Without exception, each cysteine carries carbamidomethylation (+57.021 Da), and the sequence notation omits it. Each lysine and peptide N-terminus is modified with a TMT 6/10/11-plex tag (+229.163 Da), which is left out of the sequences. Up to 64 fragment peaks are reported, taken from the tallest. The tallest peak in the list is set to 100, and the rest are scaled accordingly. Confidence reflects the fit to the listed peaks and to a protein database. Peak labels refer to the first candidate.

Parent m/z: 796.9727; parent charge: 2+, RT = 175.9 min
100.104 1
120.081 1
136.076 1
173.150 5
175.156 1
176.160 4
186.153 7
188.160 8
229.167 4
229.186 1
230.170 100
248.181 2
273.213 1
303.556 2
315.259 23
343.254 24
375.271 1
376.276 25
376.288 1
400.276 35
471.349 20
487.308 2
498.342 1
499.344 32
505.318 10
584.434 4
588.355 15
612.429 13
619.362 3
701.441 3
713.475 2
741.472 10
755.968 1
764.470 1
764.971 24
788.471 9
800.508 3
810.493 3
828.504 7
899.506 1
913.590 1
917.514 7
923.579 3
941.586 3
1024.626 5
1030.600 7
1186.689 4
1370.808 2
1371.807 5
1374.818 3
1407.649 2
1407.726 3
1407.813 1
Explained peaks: 230.170 cleaved tag, 315.259 a1, 343.254 b1, 376.276 y1, 400.276 b2, 471.349 a3, 487.308 y2-H2O, 499.344 b3, 505.318 y2, 584.434 a4, 588.355 y3-CH4SO, 612.429 b4, 701.441 y4-CH4SO, 713.475 a5, 741.472 b5, 764.971 parent-CH4SO^2, 788.471 y5-CH4SO, 800.508 a6, 810.493 b6-H2O, 828.504 b6, 913.590 a7, 917.514 y6-CH4SO, 923.579 b7-H2O, 941.586 b7, 1024.626 b8-CH4SO, 1030.600 y7-CH4SO, 1186.689 y9-CH4SO
Candidates: {"IGVIESLM[Oxidation]EK": "99%"}
Modifications: oxidation on M8 | Elemental formula: C65[13C]8H127N13[15N]2O21S | Calculated mass: 1591.9261 Da | Explained intensity: 86% | Precursor neutral mass: 1591.931 Da

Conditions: Species of origin: Emiliania huxleyi. The proteins had been digested by trypsin. These are HCD spectra acquired on Q Exactive HF.